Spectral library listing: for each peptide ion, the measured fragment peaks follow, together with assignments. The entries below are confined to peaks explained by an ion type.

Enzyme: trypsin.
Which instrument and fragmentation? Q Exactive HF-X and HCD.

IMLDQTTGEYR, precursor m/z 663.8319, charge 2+
101.073=3% immonium Q
102.056=2% immonium E
104.055=6% immonium M
136.077=4% immonium Y
175.121=7% y1
201.126=3% int. LD-CO
216.101=7% int. DQ-CO
217.140=100% a2
229.121=6% int. LD
244.096=12% int. DQ
245.135=70% b2
338.186=16% y2
350.140=2% int. GEY
357.182=7% int. LDQ
358.222=6% b3
360.164=6% int. MLD
418.703=5% y7-H2O²⁺
419.199=10% y7-NH3²⁺
427.709=2% y7²⁺
467.229=3% y3
473.249=4% b4
488.225=3% int. MLDQ
524.253=16% y4
532.760=3% y9-H2O²⁺
541.771=2% y9²⁺
607.289=3% y10²⁺
625.302=21% y5
726.352=30% y6
836.402=3% y7-H2O
837.386=8% y7-NH3
854.411=28% y7
951.433=3% y8-H2O
952.415=4% y8-NH3
969.440=54% y8
1064.518=3% y9-H2O
1082.526=67% y9
1213.567=12% y10
Probability: 99%

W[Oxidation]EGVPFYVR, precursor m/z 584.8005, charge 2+
120.082=54% immonium F
136.078=11% immonium Y
159.093=5% immonium W
175.089=24% a1
175.121=19% y1
217.138=5% int. PF-CO
245.133=5% int. PF
304.132=15% a2
314.117=14% b2-H2O
332.128=38% b2
371.140=19% b3-H2O
389.150=20% b3
408.198=5% int. PFY
470.208=13% b4-H2O
575.794=23% prec-H2O²⁺
664.349=6% y5-NH3
681.379=100% y5
837.473=52% y7
966.513=17% y8
Probability: 90%

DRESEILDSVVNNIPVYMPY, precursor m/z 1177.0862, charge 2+
136.077=3% immonium Y
169.136=6% int. PV-CO
197.131=14% int. PV
228.137=4% int. NI
279.138=100% y2
360.196=38% int. PVY
410.179=16% y3
491.238=20% int. PVYM
727.858=3% b13-NH3²⁺
730.346=6% b6
736.361=13% b13²⁺
769.365=22% y6
784.396=3% b14-NH3²⁺
792.907=17% b14²⁺
832.408=4% b15-H2O²⁺
841.415=5% b15²⁺
843.419=6% b7
958.464=10% b8
972.507=9% b17²⁺
1144.559=7% b10
1243.619=7% b11
1471.711=7% b13
1556.810=14% a14
1584.803=32% b14
1780.884=4% b16
1943.963=3% b17
Probability: 99%

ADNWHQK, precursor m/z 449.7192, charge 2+
110.073=61% immonium H
129.104=100% y1-H2O
130.088=46% y1-NH3
147.115=64% y1
159.079=68% a2
159.094=30% immonium W
187.074=67% b2
257.164=35% y2-H2O
258.147=52% y2-NH3
275.175=44% y2
301.116=22% b3
348.171=19% y5-NH3²⁺
356.684=44% y5²⁺
405.685=16% y6-NH3²⁺
412.236=79% y3
414.198=48% y6²⁺
438.195=24% int. NWH
441.201=22% prec-NH3²⁺
553.222=14% int. DNWH
598.318=48% y4
695.338=24% y5-NH3
712.362=55% y5
810.364=18% y6-NH3
827.392=35% y6
Probability: 99%

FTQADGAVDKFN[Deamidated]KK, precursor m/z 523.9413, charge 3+
101.073=13% immonium Q
120.083=100% immonium F
129.068=5% int. GA
129.104=36% y1-H2O
130.088=11% y1-NH3
147.115=25% y1
212.105=5% int. TQ-H2O
221.131=40% a2
230.117=11% int. TQ
244.096=8% int. ADG
249.126=14% b2
275.211=21% y2
315.135=4% int. QAD
504.288=10% y9²⁺
561.802=6% y10²⁺
588.311=4% y11-H2O²⁺
597.320=17% y11²⁺
652.346=18% y12-H2O²⁺
652.839=24% y12-NH3²⁺
661.351=12% y12²⁺
665.405=5% y5
711.874=13% y13²⁺
780.432=7% y6
879.508=6% y7
1007.566=6% y9
1122.592=5% y10
1193.625=5% y11
Probability: 95%

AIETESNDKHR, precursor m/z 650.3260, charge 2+
102.057=5% immonium E
110.073=13% immonium H
157.136=100% a2
175.121=28% y1
185.131=57% b2
213.089=7% int. ET-H2O
231.099=6% int. ET
312.181=27% y2
314.175=13% b3
415.224=7% b4
440.279=25% y3
493.743=35% y8²⁺
526.255=5% b5-H2O
549.260=28% y9-H2O²⁺
558.266=57% y9²⁺
614.809=10% y10²⁺
641.323=27% prec-H2O²⁺
641.814=20% prec-NH3²⁺
669.351=11% y5
756.382=39% y6
885.425=24% y7
968.465=7% y8-H2O
986.479=46% y8
1097.521=11% y9-H2O
1107.519=9% b10-H2O
1115.520=49% y9
Probability: 99%